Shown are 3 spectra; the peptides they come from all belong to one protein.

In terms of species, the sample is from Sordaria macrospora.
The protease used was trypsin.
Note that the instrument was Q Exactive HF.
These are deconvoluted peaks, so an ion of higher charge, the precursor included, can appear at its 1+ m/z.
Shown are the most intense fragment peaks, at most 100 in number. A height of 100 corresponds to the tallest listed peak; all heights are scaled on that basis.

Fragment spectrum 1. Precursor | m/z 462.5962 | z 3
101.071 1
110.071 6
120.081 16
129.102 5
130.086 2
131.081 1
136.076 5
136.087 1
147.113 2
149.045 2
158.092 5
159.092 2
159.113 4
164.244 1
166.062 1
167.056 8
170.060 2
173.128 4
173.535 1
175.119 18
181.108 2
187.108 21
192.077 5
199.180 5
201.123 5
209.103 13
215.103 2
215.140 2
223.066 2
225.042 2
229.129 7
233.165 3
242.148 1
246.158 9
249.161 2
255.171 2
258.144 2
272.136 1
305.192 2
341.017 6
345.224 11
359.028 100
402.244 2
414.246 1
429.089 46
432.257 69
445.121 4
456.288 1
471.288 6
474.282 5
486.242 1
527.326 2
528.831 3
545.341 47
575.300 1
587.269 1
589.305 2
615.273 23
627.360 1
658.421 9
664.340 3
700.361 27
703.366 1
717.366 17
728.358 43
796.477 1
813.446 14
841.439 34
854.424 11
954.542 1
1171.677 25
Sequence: DVDRELLLSVAR
Confidence in the match: very high
Peak labels:
175.119 → y1 +R
246.158 → y2 +A
345.224 → y3 +V
432.257 → y4 +S
545.341 → y5 +L
658.421 → y6 +L
528.831 → y9++ +REL
1171.677 → y10 +D
215.103 → b2 +DV
615.273 → b5 +DRE
728.358 → b6 +L
841.439 → b7 +L
158.092 → y1-NH3
229.129 → y2-NH3
414.246 → y4-H2O
527.326 → y5-H2O
627.360 → y11-NH3++
187.108 → a2
700.361 → a6
813.446 → a7
173.128 → int(LS-CO)
201.123 → int(LS)
258.144 → int(SVA)
272.136 → int(DR)

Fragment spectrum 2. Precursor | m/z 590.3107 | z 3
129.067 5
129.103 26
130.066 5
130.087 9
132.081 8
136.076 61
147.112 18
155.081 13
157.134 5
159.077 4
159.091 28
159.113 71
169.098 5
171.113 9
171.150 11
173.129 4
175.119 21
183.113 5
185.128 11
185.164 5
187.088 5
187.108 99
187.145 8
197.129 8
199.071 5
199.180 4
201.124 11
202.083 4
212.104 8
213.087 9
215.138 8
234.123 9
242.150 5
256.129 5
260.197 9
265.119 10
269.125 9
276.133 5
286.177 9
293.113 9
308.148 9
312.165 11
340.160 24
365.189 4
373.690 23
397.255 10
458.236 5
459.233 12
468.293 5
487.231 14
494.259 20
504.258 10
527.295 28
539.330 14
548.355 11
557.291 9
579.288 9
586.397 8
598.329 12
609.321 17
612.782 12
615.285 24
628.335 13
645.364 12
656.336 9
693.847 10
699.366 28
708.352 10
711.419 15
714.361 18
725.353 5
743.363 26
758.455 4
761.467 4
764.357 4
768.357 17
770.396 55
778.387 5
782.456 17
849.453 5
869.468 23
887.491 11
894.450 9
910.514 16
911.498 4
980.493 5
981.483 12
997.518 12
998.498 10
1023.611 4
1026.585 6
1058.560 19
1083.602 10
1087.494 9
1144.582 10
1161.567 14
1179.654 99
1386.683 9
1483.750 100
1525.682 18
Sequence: SVVPGGGAFQVAC[Carbamidomethyl]AAHLK
Confidence in the match: very high
Peak labels:
147.112 → y1 +K
260.197 → y2 +L
397.255 → y3 +H
468.293 → y4 +A
539.330 → y5 +A
699.366 → y6 +C[Carbamidomethyl]
770.396 → y7 +A
869.468 → y8 +V
997.518 → y9 +Q
1144.582 → y10 +F
1386.683 → y14
693.847 → y14++
1483.750 → y15 +P
187.108 → b2 +SV
286.177 → b3 +V
129.103 → y1-H2O
130.087 → y1-NH3
980.493 → y9-NH3
169.098 → b2-H2O
159.113 → a2
212.104 → int(PGG)
269.125 → int(PGGG)
276.133 → int(GAF)
340.160 → int(PGGGA)
487.231 → int(PGGGAF)

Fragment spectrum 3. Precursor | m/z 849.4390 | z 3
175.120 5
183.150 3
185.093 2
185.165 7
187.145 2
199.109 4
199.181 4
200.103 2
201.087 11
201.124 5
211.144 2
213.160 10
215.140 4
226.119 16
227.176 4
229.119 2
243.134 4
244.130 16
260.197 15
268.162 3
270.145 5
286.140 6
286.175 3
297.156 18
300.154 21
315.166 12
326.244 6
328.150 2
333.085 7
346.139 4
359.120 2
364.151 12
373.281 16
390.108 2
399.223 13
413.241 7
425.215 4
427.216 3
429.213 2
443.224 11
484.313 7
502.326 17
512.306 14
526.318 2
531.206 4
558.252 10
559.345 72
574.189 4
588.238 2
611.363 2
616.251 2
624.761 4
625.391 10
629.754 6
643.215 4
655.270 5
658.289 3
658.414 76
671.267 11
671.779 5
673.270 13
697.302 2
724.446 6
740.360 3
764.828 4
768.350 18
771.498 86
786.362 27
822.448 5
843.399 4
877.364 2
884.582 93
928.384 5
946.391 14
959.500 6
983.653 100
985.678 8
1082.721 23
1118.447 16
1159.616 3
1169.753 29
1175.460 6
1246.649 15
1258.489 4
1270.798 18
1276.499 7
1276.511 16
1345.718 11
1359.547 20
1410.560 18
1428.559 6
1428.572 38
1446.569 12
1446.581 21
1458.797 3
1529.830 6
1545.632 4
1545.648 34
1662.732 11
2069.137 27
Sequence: AATAQDDIC[Carbamidomethyl]GDGTTSVVLLVGELLK
Confidence in the match: very high
Peak labels:
260.197 → y2 +LK
373.281 → y3 +L
187.145 → y3++
502.326 → y4 +E
559.345 → y5 +G
658.414 → y6 +V
771.498 → y7 +L
884.582 → y8 +L
983.653 → y9 +V
1082.721 → y10 +V
1169.753 → y11 +S
1270.798 → y12 +T
244.130 → b3 +AAT
315.166 → b4 +A
443.224 → b5 +Q
558.252 → b6 +D
786.362 → b8 +DI
946.391 → b9 +C[Carbamidomethyl]
1118.447 → b11 +GD
1175.460 → b12 +G
1276.511 → b13 +T
1662.732 → b17
484.313 → y4-H2O
226.119 → b3-H2O
297.156 → b4-H2O
425.215 → b5-H2O
655.270 → b7-H2O
768.350 → b8-H2O
928.384 → b9-H2O
1258.489 → b13-H2O
1359.547 → b14-H2O
1446.581 → b15-H2O
1545.648 → b16-H2O
185.165 → int(VL-CO)
199.181 → int(LL-CO)
200.103 → int(AQ)
201.124 → int(DI-CO)
213.160 → int(VL)
215.140 → int(EL-CO)
227.176 → int(LL)
229.119 → int(DI)
243.134 → int(EL)
286.140 → int(VGE)
286.175 → int(SVV)
300.154 → int(GEL)
326.244 → int(VLL)
333.085 → int(C[Carbamidomethyl]GD)
359.120 → int(QDD)
390.108 → int(C[Carbamidomethyl]GDG)
399.223 → int(LVGE)
413.241 → int(GELL)

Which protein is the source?
T-complex protein 1 subunit zeta (SMACR_06051, A0A8S8ZLC5).

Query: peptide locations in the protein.
AATAQDDICGDGTTSVVLLVGELLK (80-104), DVDRELLLSVAR (142-153), SVVPGGGAFQVACAAHLK (407-424).

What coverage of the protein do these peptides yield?
Of the 544 residues in the protein, the peptides cover 55, or 10%.